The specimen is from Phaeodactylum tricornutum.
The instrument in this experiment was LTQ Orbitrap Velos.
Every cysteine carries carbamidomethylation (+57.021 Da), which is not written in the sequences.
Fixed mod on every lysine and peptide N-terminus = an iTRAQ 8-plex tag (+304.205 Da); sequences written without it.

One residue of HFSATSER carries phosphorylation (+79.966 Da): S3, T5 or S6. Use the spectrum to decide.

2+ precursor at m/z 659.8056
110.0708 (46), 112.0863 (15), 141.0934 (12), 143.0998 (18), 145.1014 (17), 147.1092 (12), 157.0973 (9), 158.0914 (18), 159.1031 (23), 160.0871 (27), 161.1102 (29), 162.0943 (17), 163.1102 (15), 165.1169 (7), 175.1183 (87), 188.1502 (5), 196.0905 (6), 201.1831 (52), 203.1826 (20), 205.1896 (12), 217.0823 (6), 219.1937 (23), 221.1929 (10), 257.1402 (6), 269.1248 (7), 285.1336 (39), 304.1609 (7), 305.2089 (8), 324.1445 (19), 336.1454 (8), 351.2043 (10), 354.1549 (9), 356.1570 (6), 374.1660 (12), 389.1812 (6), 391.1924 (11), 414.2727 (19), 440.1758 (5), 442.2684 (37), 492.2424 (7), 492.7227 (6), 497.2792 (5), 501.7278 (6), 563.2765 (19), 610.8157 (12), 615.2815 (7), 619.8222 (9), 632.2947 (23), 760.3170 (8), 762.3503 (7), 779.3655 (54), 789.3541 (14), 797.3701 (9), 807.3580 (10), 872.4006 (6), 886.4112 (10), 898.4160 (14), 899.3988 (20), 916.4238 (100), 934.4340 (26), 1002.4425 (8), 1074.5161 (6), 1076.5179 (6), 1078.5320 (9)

Modified at S3: HFS[+79.9663]ATSER. Putting the modification on S3 matches y4 at 492.2424 and y5 at 563.2765; putting it on T5 does not. Putting the modification on S3 matches y3 at 391.1924, y4 at 492.2424 and y5 at 563.2765; putting it on S6 does not.

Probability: 99%
Assignments: 175.1183 [y1]; 779.3655 [y7-H3PO4]; 110.0708 [H immonium]; 442.2684 [b1]; 632.2947 [y6-H3PO4]; 414.2727 [a1]; 563.2765 [y5]; 158.0914 [y1-NH3]; 112.0863 [R-NH3 immonium]; 610.8157 [precursor-H3PO4^2]; 374.1660 [y3-NH3]; 391.1924 [y3]; 305.2089 [intact tag]; 492.2424 [y4]; 304.1609 [y2]